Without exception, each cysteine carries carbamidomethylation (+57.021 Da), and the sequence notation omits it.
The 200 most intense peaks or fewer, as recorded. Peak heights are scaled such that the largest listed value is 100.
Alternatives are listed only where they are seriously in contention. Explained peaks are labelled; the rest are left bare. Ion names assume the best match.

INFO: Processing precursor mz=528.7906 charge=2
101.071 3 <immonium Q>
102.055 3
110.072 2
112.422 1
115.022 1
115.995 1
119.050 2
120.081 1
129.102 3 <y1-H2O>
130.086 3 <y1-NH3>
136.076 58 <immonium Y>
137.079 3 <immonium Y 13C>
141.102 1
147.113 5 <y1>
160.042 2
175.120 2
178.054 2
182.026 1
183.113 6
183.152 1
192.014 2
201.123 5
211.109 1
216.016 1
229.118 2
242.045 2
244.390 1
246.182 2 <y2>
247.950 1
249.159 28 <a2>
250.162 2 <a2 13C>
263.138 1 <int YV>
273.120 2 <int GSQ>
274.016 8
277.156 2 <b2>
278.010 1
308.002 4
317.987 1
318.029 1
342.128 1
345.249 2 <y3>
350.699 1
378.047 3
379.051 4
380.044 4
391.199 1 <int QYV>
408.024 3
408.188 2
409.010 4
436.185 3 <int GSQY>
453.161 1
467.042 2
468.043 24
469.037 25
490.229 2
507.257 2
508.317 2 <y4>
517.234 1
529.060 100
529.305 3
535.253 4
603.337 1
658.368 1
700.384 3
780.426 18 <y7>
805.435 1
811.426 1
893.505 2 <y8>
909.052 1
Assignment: YLGSQYVVK
Chance of being right: 99%
Chemical formula: C50H77N11O14
Explained intensity: 36%
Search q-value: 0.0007
Measured neutral mass: 1055.567 Da
Residues the ladder does not order: G3-Q5

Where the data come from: Protein cleavage by trypsin. Instrument for these spectra: Orbitrap Fusion. Note that fragments of known charge are reported as if singly charged.